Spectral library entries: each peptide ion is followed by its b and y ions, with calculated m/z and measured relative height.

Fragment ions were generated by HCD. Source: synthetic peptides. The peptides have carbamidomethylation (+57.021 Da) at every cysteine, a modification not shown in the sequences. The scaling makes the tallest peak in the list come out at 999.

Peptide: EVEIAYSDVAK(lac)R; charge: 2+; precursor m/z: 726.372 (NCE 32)
1. [175.1190,999] y1
2. [229.1183,272] b2
3. [358.1609,487] b3
4. [374.2034,8] y6++
5. [375.2350,53] y2
6. [446.2722,73] y3
7. [471.2449,82] b4
8. [491.2536,11] y8++
9. [542.2820,6] b5
10. [545.3406,63] y4
11. [660.3675,89] y5
12. [705.3454,89] b6
13. [747.3995,369] y6
14. [910.4629,361] y7
15. [981.5000,535] y8
16. [1006.4728,9] b9
17. [1094.5841,170] y9
18. [1223.6266,41] y10

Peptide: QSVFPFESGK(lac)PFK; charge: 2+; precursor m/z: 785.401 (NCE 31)
1. [147.1128,327] y1
2. [216.0979,330] b2
3. [294.1812,67] y2
4. [315.1663,607] b3
5. [368.2054,6] y6++
6. [391.2340,298] y3
7. [462.2347,64] b4
8. [554.7873,278] y9++
9. [590.2877,35] b10++
10. [591.3501,41] y4
11. [628.3215,114] y10++
12. [648.3715,58] y5
13. [677.8557,37] y11++
14. [712.3483,4] b12++
15. [735.4036,170] y6
16. [864.4462,174] y7
17. [979.4520,13] b9
18. [1011.5146,233] y8
19. [1108.5674,999] y9
20. [1255.6357,316] y10
21. [1276.6208,10] b11
22. [1354.7042,24] y11
23. [1423.6892,12] b12
24. [1441.7362,17] y12

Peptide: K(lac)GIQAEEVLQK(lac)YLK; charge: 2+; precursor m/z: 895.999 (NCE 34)
1. [147.1128,335] y1
2. [258.1448,800] b2
3. [260.1969,90] y2
4. [371.2289,999] b3
5. [423.2602,152] y3
6. [499.2875,203] b4
7. [570.3246,60] b5
8. [623.3763,325] y4
9. [684.8721,34] b11++
10. [751.4349,226] y5
11. [828.4098,42] b7
12. [864.5189,308] y6
13. [927.4782,75] b8
14. [963.5873,209] y7
15. [1092.6299,223] y8
16. [1168.6208,58] b10
17. [1221.6725,433] y9
18. [1292.7096,620] y10
19. [1420.7682,225] y11
20. [1533.8523,54] y12
21. [1590.8738,115] y13

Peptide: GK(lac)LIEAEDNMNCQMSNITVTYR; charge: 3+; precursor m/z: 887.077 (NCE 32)
1. [175.1190,353] y1
2. [258.1448,999] b2
3. [338.1823,162] y2
4. [371.2289,776] b3
5. [376.7187,16] y6++
6. [407.2213,3] b7++
7. [439.2299,766] y3
8. [484.3130,126] b4
9. [538.2984,267] y4
10. [542.7764,7] y9++
11. [587.2764,40] b10++
12. [639.3461,820] y5
13. [684.3926,87] b6
14. [686.8210,14] y11++
15. [752.4301,260] y6
16. [813.4352,17] b7
17. [866.4730,196] y7
18. [928.4622,12] b8
19. [953.5051,736] y8
20. [1010.9423,18] b17++
21. [1042.5051,53] b9
22. [1084.5455,309] y9
23. [1088.4589,5] y18++
24. [1145.0009,6] y19++
25. [1173.5457,45] b10
26. [1212.6041,147] y10
27. [1287.5885,53] b11

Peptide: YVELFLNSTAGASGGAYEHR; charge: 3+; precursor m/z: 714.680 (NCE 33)
1. [175.1190,956] y1
2. [263.1390,818] b2
3. [312.1779,437] y2
4. [392.1816,504] b3
5. [395.1855,72] y7++
6. [438.7016,103] y8++
7. [441.2205,162] y3
8. [474.2201,45] y9++
9. [502.7309,104] y10++
10. [505.2657,130] b4
11. [538.2494,52] y11++
12. [604.2838,188] y4
13. [632.2892,67] y13++
14. [652.3341,76] b5
15. [675.3209,84] y5
16. [689.3107,110] y14++
17. [732.3423,208] y6
18. [745.8528,128] y15++
19. [789.3638,530] y7
20. [819.3870,61] y16++
21. [876.3959,855] y8
22. [879.4611,47] b7
23. [947.4330,268] y9
24. [1004.4544,999] y10
25. [1075.4916,548] y11
26. [1176.5392,344] y12
27. [1263.5713,346] y13
28. [1377.6141,351] y14
29. [1490.6982,79] y15